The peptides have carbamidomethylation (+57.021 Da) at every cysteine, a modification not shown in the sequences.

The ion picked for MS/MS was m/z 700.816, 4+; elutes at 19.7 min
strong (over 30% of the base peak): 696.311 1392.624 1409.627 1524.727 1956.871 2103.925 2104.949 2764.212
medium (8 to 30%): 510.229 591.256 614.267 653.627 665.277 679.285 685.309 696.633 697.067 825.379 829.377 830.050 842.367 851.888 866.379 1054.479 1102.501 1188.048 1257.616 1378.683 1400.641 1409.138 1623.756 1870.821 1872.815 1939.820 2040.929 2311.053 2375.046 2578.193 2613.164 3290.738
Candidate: no confident match
Precursor neutral mass: 2799.235 Da

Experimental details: Sample: Homo sapiens. Leaflet tissue homogenised in T-PER with protease inhibitors, acetone precipitation, urea, DTT/iodoacetamide, trypsin digestion, C18 ZipTip desalting; nanoUHPLC C18 (Bruker Fifteen column), timsTOF Pro DDA-PASEF, positive mode. Peptides were generated by digestion with trypsin.